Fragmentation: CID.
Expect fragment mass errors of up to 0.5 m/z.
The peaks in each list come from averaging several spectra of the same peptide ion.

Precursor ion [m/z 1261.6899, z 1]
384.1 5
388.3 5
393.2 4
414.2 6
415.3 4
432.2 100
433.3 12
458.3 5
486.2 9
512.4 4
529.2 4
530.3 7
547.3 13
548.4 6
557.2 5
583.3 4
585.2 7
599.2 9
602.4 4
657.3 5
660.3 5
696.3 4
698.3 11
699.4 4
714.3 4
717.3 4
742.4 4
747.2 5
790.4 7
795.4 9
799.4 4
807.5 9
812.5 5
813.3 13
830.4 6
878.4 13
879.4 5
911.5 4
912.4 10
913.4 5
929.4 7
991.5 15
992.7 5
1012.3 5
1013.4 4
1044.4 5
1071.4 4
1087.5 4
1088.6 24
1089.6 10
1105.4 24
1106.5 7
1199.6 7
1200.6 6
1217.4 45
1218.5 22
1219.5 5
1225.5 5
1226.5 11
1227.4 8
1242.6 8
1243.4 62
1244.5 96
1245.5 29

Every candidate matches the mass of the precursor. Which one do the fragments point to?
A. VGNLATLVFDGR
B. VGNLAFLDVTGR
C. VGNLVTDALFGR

It is B, VGNLAFLDVTGR.

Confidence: 99%
Ions assigned: y4 at 432.2; y5 at 547.3; y7 at 807.5; y8 at 878.4; y9 at 991.5; y10 at 1105.4; y10-NH3 at 1088.6; precursor-H2O at 1243.4; precursor-NH3 at 1244.5; y4 isotope at 433.3; y5 isotope at 548.4; y8 isotope at 879.4; y10-NH3 isotope at 1089.6; y10 isotope at 1106.5